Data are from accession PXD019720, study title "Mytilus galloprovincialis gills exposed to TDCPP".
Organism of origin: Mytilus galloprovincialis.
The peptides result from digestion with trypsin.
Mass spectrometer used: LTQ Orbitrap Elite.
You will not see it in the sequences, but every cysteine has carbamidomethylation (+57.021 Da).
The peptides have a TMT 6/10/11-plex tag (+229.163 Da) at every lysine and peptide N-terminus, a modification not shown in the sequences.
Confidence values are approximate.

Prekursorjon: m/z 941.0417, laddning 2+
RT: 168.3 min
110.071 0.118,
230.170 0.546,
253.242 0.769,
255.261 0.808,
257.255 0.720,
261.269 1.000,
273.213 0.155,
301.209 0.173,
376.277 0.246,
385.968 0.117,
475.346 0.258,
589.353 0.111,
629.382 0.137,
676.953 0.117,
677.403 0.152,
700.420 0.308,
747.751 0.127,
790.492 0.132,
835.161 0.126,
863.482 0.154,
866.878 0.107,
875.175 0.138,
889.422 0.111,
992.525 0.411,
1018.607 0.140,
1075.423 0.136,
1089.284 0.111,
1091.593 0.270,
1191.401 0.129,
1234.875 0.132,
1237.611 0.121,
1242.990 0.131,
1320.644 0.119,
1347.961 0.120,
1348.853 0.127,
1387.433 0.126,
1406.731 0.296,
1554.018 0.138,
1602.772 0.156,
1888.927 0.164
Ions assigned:
230.170 → cleaved tag
273.213 → a1
301.209 → b1
376.277 → y1
475.346 → y2
629.382 → b4
677.403 → y4
700.420 → b5
790.492 → y5
863.482 → b6
992.525 → b7
1018.607 → y7
1091.593 → b8
1406.731 → b11
Peptide: AISQAYEVLSDVK
Estimated confidence: 99%
Other possibilities: n/a
Molecular formula: C79[13C]8H143N17[15N]2O26 | Calculated mass: 1880.0661 Da | Error: +1.5 ppm | Matched intensity: 36% | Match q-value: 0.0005 | Source protein: DnaJ homolog subfamily A member 1 (MGAL_10B072769, A0A8B6BTV6) | Neutral mass: 1880.069 Da